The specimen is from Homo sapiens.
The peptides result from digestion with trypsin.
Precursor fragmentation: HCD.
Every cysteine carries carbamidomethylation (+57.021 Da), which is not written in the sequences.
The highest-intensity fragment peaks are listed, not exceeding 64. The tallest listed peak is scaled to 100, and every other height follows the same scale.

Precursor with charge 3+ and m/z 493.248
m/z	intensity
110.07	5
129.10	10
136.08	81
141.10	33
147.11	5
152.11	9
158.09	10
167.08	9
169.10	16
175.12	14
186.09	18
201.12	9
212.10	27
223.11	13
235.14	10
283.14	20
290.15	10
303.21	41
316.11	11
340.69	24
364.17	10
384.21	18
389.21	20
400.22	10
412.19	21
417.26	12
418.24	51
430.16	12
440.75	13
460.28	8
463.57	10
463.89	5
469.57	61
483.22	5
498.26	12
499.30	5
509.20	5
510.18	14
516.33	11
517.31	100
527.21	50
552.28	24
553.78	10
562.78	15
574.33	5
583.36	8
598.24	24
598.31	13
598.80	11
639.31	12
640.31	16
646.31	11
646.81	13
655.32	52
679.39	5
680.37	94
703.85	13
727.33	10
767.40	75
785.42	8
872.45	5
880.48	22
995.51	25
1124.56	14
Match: APNAEDLSYVN[+0.9840]RK
Reliability: confident
Competing matches: none
Modifications: deamidation on N11 | Formula: C63H100N18O23 | Theoretical neutral mass: 1476.7209 Da | Intensity explained: 78% | Backbone bonds with an ion: 12 of 12 | Stretches of unproven order: none
Assignments:
110.07	5	unknown
129.10	10	y1-H2O
136.08	81	imm(Y)
141.10	33	a2
147.11	5	y1
152.11	9	y2++
158.09	10	int(NA-CO)
167.08	9	unknown
169.10	16	b2
175.12	14	unknown
186.09	18	int(NA)
201.12	9	int(LS)
212.10	27	int(PN)
223.11	13	unknown
235.14	10	unknown
283.14	20	b3
290.15	10	unknown
303.21	41	y2
316.11	11	int(AED)
340.69	24	y5++
364.17	10	unknown
384.21	18	y6++
389.21	20	unknown
400.22	10	unknown
412.19	21	int(PNAE)
417.26	12	unknown
418.24	51	y3
430.16	12	int(NAED)
440.75	13	y7++
460.28	8	unknown
463.57	10	unknown
463.89	5	unknown
469.57	61	y12+++
483.22	5	b5
498.26	12	y8++
499.30	5	y4-H2O
509.20	5	unknown
510.18	14	unknown
516.33	11	unknown
517.31	100	y4
527.21	50	int(PNAED)
552.28	24	unknown
553.78	10	y9-H2O++
562.78	15	y9++
574.33	5	unknown
583.36	8	unknown
598.24	24	b6
598.31	13	unknown
598.80	11	unknown
639.31	12	unknown
640.31	16	unknown
646.31	11	y11-H2O++
646.81	13	y11-NH3++
655.32	52	y11++
679.39	5	unknown
680.37	94	y5
703.85	13	y12++
727.33	10	unknown
767.40	75	y6
785.42	8	unknown
872.45	5	unknown
880.48	22	y7
995.51	25	y8
1124.56	14	y9